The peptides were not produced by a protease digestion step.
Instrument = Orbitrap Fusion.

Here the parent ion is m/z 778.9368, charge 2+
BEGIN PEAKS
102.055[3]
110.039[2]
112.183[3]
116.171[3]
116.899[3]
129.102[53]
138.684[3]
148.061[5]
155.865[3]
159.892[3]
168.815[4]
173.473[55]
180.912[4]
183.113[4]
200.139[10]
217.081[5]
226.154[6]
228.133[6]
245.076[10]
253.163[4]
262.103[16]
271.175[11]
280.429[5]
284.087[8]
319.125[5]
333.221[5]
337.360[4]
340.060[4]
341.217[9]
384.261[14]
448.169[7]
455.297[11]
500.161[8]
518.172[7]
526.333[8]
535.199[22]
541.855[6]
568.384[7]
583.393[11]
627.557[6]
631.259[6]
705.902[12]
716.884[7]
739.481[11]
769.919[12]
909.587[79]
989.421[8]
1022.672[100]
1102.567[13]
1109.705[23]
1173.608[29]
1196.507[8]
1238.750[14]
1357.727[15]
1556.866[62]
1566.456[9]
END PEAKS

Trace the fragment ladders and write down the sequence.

The neutral mass calculated from the precursor m/z 778.9368 and charge 2+ is 1555.859 Da.

With water plus a proton (19.018) as the starting point, the y ladder from the C-terminus reads:
y1 148.061: +129.043 = E
y2 262.103: +114.042 = N
y3 319.125: +57.022 = G
y4 448.169: +129.044 = E
y5 535.199: +87.030 = S
y ion 1102.567: +567.368 = an unread stretch
y ion 1173.608: +71.041 = A
y ion 1357.727: +184.119 = perhaps A + L/I (order unknown)
From the final y ion to the full peptide (MH+): 199.14 = perhaps A + K (order unknown)

b series, reading in from the N-terminus, initial value a proton (1.007):
b2 200.139: +199.132 = perhaps A + K (order unknown)
b3 271.175: +71.036 = A
b4 384.261: +113.086 = L/I
b5 455.297: +71.036 = A
b6 583.393: +128.096 = K
b ion 739.481: +156.088 = perhaps R, or G + V (order unknown)
b ion 909.587: +170.106 = perhaps A + V, or G + L/I (order unknown)
b ion 1022.672: +113.085 = L/I
b ion 1109.705: +87.033 = S
b ion 1238.750: +129.045 = E
Going from the last b ion to the whole peptide (MH+ minus water): 300.11 = perhaps H + Y, or N + W (order unknown)

Partial sequence: <199.132>ALAK<156.088><170.106>LSEGNE. Any L could be I.

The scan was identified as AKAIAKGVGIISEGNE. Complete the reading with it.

The gap of 199.132 is AK, calculated 199.132.
The gap of 156.088 is GV, calculated 156.090.
The gap of 170.106 is GI, calculated 170.106.
Whole peptide: calculated 1555.857 Da, measured 1555.859.

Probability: 0.99
Fragment annotation: y1 148.061; y2 262.103; y3 319.125; y4 448.169; y5 535.199; y11 1102.567; y12 1173.608; y14 1357.727; b2 200.139; b3 271.175; b4 384.261; b5 455.297; b6 583.393; b8 739.481; b10 909.587; b11 1022.672; b12 1109.705; b13 1238.750; y2-NH3 245.076; y5-NH3 518.172; y6-NH3 631.259; b2-NH3 183.113; b3-H2O 253.163; prec 1556.866; int. SE 217.081; Imm-E 102.055